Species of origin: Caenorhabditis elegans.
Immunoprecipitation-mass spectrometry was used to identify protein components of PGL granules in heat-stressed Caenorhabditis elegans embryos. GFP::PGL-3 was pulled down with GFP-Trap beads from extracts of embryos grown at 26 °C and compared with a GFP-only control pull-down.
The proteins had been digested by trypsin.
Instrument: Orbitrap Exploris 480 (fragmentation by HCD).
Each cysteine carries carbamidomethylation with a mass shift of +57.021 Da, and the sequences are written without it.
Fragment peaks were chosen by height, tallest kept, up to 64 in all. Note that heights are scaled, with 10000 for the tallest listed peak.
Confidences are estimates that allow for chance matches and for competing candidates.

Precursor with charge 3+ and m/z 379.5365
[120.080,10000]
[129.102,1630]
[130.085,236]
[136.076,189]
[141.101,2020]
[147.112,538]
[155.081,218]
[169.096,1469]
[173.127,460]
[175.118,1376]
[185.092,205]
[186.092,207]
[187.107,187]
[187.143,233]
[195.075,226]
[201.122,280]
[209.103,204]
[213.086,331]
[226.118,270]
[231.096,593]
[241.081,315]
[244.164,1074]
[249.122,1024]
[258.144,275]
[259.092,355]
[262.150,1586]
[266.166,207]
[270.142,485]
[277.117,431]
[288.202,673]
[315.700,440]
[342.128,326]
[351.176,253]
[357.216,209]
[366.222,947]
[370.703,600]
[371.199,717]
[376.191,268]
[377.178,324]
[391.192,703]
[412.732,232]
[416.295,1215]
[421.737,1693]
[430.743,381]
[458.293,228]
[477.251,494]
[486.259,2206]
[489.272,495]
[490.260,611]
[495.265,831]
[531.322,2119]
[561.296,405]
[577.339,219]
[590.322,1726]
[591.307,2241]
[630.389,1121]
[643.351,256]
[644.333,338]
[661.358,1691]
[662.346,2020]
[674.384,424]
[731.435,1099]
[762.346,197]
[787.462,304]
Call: FEETVDKLR - very strong
Mods: none; Chemical formula: C50H81N13O17; Calculated monoisotopic mass: 1135.5873 Da; Mass error: +0.3 ppm; Bond coverage: 8 of 8; Protein match: Spindle apparatus protein lin-5 (lin-5, P45970); Position in protein: 426-434; Organism: Caenorhabditis elegans; Stretches of unproven order: none
Peak assignments: y1 = 175.118, y2 = 288.202, y3 = 416.295, y4 = 531.322, y4(2+) = 266.166, y5 = 630.389, y5(2+) = 315.700, y6 = 731.435, y6(2+) = 366.222, y7(2+) = 430.743, y8(2+) = 495.265, b2 = 277.117, y6-H2O(2+) = 357.216, y7-H2O(2+) = 421.737, y8-H2O(2+) = 486.259, a2 = 249.122, internal TV-CO = 173.127, internal TV = 201.122, internal ET-H2O = 213.086, internal ET = 231.096, internal EE-H2O = 241.081, internal EE = 259.092, imm(F) = 120.080